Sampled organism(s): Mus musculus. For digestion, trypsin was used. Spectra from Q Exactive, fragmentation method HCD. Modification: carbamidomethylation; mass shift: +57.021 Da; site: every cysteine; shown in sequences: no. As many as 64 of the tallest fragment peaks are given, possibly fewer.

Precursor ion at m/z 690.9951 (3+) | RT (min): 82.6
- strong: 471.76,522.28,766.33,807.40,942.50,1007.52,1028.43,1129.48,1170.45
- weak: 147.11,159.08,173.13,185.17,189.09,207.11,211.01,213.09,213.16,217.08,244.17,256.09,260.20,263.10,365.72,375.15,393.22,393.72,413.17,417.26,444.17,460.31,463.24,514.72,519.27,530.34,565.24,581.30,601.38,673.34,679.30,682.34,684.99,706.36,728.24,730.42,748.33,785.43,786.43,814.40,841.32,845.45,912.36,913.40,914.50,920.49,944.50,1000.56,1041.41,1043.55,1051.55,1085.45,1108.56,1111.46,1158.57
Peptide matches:
- GRGTFCSFDTPDEAIRNK (confidence 99%)
Modified residues: only the fixed ones
Elemental formula: C87H135N27O30S
Monoisotopic mass: 2069.9589 Da
Intensity explained: 60%
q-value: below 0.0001
Species: Mus musculus
Interpreted peaks:
mz,ion
147.11,y1 +K
417.26,y3 +RN
530.34,y4 +I
601.38,y5 +A
730.42,y6 +E
365.72,y6²⁺
845.45,y7 +D
942.50,y8 +P
471.76,y8²⁺
1043.55,y9 +T
522.28,y9²⁺
1158.57,y10 +D
519.27,b5
679.30,b6 +C
766.33,b7 +S
913.40,b8 +F
1028.43,b9 +D
514.72,b9²⁺
1129.48,b10 +T
565.24,b10²⁺
463.24,y8-NH3²⁺
748.33,b7-H2O
375.15,b7-NH3²⁺
1111.46,b10-H2O
684.99,prec-H2O³⁺
159.08,internal-GT
189.09,internal-DT-CO
213.09,internal-PD
217.08,internal-DT
263.10,internal-FD
413.17,internal-PDEA